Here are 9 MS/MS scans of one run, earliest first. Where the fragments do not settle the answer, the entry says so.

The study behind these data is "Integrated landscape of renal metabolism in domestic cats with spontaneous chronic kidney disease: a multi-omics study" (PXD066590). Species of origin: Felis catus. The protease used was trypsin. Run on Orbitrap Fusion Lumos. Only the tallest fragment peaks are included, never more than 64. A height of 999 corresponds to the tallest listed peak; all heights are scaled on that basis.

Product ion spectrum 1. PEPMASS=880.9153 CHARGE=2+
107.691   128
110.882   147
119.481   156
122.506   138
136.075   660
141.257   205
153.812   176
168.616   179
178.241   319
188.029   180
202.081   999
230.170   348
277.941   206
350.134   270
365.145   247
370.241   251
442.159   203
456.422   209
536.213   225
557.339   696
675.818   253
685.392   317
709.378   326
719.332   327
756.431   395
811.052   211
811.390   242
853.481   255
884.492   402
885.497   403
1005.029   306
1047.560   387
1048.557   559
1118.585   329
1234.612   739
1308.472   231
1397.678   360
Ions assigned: whole tag 230.170; y7 811.390
Candidate: (+229.16)-EDLM(+15.99)SEEEPPSPR (confidence 60%)

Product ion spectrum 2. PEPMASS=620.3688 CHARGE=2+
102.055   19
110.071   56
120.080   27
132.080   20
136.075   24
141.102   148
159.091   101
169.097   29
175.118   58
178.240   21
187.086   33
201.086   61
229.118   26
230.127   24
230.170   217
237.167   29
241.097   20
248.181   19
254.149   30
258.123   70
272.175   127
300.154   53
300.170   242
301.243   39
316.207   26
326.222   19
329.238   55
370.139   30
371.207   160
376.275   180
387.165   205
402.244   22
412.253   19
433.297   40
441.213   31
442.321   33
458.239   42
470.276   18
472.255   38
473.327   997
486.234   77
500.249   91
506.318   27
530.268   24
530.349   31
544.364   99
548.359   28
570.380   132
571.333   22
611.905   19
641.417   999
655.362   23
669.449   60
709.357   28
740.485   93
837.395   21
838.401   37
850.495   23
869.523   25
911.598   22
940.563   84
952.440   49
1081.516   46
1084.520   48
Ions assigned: no assignments
Candidate: unassigned

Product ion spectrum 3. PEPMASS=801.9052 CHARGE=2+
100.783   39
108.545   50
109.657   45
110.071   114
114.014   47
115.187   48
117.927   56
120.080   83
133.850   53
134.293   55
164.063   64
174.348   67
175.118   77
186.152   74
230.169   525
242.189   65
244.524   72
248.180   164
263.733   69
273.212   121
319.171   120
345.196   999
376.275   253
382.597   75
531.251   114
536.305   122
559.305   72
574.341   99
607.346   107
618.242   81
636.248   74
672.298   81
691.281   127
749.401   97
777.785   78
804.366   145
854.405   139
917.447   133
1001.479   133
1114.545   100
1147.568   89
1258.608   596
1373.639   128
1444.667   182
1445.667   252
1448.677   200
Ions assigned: no assignments
Candidate: no reliable match

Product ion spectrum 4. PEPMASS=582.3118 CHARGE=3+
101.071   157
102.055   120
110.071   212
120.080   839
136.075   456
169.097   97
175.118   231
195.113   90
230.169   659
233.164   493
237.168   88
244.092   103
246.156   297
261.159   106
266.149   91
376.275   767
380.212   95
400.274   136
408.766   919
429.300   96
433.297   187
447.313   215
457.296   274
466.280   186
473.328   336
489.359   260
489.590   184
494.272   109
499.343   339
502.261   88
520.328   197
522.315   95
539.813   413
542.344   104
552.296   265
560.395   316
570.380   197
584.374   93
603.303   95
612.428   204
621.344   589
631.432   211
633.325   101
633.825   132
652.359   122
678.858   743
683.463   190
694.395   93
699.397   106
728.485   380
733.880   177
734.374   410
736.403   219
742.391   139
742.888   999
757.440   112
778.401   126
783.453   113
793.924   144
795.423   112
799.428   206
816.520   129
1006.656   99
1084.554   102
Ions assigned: no assignments
Candidate: unassigned

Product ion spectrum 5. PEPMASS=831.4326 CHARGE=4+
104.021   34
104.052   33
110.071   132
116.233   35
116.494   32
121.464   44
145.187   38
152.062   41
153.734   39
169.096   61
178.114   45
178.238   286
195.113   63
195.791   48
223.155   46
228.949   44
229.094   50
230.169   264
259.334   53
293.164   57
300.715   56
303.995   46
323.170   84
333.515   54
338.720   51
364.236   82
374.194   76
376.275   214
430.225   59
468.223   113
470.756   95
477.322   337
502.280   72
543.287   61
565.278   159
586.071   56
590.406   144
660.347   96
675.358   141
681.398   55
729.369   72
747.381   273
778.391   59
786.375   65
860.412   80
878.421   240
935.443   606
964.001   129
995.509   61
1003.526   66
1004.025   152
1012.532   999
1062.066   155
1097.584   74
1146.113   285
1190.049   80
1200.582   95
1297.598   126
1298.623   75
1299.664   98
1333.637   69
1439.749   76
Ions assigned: y15 2+ 1012.532; b8 935.443; y2 477.322; y18 2+ 1146.113; b6 747.381; whole tag 230.169; b7 878.421; y1 376.275; y16 2+ 1062.066; y15-NH3 2+ 1004.025; y3 590.406; y15 3+ 675.358; immonium H 110.071; y14 2+ 964.001; b12 1299.664; b5 660.347; b11 1200.582; internal GPPA 323.170; y4 2+ 364.236; b7-H2O 860.412; y10 1439.749; b23 2+ 1298.623; y17 2+ 1097.584; b3 502.280; b6-H2O 729.369; y15-H2O 2+ 1003.526; internal PP 195.113; internal PA 169.096; immonium M 104.052
Candidate: (+229.16)-SGQTGSMGPPAVPPSFRPEDELEHLTK(+229.16) (confidence 99%)
Error: -1.7 ppm; From protein: LIM zinc-binding domain-containing protein (LPP, A0ABI8AAJ6); Protein positions: 397-423; Organism: Felis catus

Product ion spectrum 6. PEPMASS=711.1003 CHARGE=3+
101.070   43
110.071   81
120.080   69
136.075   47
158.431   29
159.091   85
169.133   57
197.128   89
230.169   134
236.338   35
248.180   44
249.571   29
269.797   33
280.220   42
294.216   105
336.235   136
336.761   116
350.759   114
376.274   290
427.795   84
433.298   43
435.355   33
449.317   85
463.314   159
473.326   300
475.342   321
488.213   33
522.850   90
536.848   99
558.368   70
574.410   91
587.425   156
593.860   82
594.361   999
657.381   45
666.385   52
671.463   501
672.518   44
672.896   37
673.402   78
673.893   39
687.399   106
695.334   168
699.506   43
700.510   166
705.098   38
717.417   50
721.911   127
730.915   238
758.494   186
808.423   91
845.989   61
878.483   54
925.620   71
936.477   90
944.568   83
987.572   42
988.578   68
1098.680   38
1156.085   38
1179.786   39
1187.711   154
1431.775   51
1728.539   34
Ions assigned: b7 2+ 594.361; y4 671.463; y2 475.342; y1 376.274; b9 2+ 730.915; y5 758.494; b2 700.510; b5 2+ 463.314; b1 587.425; b7 1187.711; y4 2+ 336.235; whole tag 230.169; b9-H2O 2+ 721.911; b2 2+ 350.759; b8 2+ 687.399; b1 2+ 294.216; b6 2+ 536.848; y3 574.410; internal PV 197.128; immonium W 159.091; b4 2+ 427.795; y6 944.568; b5 925.620; immonium F 120.080; internal PV-CO 169.133; y11 1431.775; a2 672.518; precursor-H2O 3+ 705.098; internal PGAFD 488.213
Candidate: (+229.16)-K(+229.16)IPGAFDWSPVVK(+229.16) (confidence 99%)
Error: -0.9 ppm; From protein: Nicotinamide N-methyltransferase (NNMT, A0ABI7ZDY4); Protein positions: 99-111; Organism: Felis catus

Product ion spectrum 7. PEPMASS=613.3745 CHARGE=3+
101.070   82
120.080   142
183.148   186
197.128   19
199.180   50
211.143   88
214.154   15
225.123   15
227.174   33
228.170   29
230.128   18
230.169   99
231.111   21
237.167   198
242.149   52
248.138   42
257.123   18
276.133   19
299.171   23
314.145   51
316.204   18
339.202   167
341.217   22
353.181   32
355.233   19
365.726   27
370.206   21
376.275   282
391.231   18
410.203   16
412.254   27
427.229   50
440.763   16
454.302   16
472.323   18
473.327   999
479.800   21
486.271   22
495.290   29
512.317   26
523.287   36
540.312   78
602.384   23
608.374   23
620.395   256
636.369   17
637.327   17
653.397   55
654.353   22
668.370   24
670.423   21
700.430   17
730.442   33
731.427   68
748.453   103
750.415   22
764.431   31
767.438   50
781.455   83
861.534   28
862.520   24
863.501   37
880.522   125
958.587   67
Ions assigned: no assignments
Candidate: unassigned

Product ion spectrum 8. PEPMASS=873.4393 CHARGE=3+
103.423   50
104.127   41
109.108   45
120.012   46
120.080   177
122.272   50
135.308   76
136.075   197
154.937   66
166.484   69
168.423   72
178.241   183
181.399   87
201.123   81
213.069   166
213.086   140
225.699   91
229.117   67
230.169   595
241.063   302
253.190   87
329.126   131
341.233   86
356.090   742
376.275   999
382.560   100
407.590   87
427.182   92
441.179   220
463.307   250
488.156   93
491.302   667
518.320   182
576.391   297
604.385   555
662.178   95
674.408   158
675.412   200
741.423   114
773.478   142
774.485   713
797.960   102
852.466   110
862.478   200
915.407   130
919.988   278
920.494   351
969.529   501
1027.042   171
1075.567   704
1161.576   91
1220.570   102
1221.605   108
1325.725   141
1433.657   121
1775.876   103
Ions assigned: no assignments
Candidate: unidentified

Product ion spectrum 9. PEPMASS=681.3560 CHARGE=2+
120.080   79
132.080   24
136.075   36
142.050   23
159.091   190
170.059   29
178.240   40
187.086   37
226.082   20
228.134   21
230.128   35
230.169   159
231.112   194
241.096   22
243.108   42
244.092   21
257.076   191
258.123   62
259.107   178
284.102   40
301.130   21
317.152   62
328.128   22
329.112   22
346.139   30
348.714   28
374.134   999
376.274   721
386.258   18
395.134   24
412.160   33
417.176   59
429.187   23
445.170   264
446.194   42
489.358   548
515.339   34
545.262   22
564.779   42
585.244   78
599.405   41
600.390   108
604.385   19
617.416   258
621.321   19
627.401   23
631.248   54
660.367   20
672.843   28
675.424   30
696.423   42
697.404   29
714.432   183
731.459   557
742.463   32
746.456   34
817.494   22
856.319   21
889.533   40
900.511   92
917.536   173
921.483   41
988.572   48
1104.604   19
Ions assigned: no assignments
Candidate: no peptide assigned